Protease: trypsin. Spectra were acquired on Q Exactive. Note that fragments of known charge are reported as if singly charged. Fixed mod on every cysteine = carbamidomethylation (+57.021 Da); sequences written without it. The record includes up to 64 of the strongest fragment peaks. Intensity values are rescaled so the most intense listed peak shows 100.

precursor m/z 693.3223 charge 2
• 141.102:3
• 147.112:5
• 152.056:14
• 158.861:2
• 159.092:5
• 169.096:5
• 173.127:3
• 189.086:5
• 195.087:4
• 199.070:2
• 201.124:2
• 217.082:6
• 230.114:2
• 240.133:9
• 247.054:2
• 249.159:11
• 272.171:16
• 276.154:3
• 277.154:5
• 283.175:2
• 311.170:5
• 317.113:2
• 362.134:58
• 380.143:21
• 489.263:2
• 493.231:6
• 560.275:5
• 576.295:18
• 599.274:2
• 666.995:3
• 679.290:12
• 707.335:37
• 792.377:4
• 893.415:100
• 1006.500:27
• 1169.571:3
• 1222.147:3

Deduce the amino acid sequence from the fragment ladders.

The 2+ precursor ion, m/z 693.3223, has neutral mass 1384.630 Da.

y-ion series, C-terminus onward, starting at 19.018 (water plus a proton):
y1 147.112: +128.094 = K
y2 276.154: +129.042 = E
y4 489.263: +213.109 = a mass that would fit G + R, or N + V
y5 576.295: +87.032 = S
y6 707.335: +131.040 = M
y7 893.415: +186.080 = W
y8 1006.500: +113.085 = L/I
y9 1169.571: +163.071 = Y
Remainder from the last y ion to MH+: 216.07 = a mass that would fit D + T, or E + S

b ladder (N-terminus first), start = proton (1.007):
b2 217.082: +216.075 = a mass that would fit D + T, or E + S
b3 380.143: +163.061 = Y
b4 493.231: +113.088 = L/I

These singly charged ions give only part of the sequence: <216.075>YLWMS<213.109>EK. L = Leu or Ile.

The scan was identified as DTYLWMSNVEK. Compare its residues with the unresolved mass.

Gap 216.075 -> DT (216.075)
Gap 213.109 -> NV (213.111)
Calculated mass 1384.633 Da; observed 1384.630 Da.

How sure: 99%
Peaks accounted for: 147.112 -> y1; 159.092 -> immonium W; 189.086 -> a2; 199.070 -> b2-H2O; 217.082 -> b2; 249.159 -> internal-YL-CO; 276.154 -> y2; 277.154 -> internal-YL; 362.134 -> b3-H2O; 380.143 -> b3; 489.263 -> y4; 493.231 -> b4; 576.295 -> y5; 707.335 -> y6; 893.415 -> y7; 1006.500 -> y8; 1169.571 -> y9